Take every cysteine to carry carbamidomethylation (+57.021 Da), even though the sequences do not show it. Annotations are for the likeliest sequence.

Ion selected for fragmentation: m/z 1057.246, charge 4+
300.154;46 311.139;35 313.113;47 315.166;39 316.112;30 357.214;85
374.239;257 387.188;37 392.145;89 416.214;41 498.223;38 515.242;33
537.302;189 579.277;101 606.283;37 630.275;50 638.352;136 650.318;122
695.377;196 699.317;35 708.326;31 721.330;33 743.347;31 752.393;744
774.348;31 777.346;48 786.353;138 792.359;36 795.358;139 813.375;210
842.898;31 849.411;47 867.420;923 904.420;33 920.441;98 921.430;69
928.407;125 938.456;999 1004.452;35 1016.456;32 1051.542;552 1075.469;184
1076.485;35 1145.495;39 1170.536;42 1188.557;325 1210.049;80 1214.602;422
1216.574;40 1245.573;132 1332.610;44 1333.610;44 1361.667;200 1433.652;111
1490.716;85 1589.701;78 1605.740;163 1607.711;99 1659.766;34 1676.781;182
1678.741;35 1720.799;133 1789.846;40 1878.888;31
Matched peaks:
ion	m/z
y(3) +NLK	374.239
y(4) +Y	537.302
y(5) +T	638.352
y(6) +G	695.377
y(7) +G	752.393
y(8) +D	867.420
y(9) +A	938.456
y(10) +L	1051.542
y(11) +Y	1214.602
y(12) +F	1361.667
y(13) +E	1490.716
y(14) +D	1605.740
y(15) +A	1676.781
y(16) +L	1789.846
b(3) +DKA	315.166
b(4) +T	416.214
b(5) +Y	579.277
b(6) +A	650.318
b(7) +Y	813.375
b(8) +D	928.407
b(9) +F	1075.469
b(10) +I	1188.557
b(11) +G	1245.573
b(12) +S	1332.610
b(13) +T	1433.652
b(15) +SS	1607.711
b(16) +I	1720.799
b(17)^2+ +S	904.420
b(18) +A	1878.888
b(19)^2+ +E	1004.452
y(3)-17	357.214
y(8)-18	849.411
y(9)-18	920.441
y(9)-17	921.430
y(15)-17	1659.766
b(7)-18	795.358
b(10)-18	1170.536
b(13)-18^2+	708.326
b(15)-18	1589.701
internal-AEV	300.154
internal-FY	311.139
internal-ADE	316.112
internal-SAEV	387.188
internal-DEF	392.145
b(12) isotope	1333.610
Candidates, best first:
#1 DKATYAYDFIGSTSSISAEVENSLADEFYLADGGTYNLK	0.99
PTMs: none; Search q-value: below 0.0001; From protein: Amidase enhancer (lytB, Q02113)

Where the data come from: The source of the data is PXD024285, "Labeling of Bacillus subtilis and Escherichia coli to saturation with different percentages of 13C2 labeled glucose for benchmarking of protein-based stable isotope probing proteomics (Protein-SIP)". The study's record names Escherichia coli and Bacillus subtilis subsp. subtilis 6051-HGW. Sample details: strain: ATCC 6051; material: cells; medium: Bacillus minimal medium with glucose; treatment: glucose-2-13C labeling; dose: 0% 13C2 glucose (natural abundance). Digestion protease: trypsin. The peptide ions were fragmented by HCD; the mass spectrometer was Q Exactive Plus.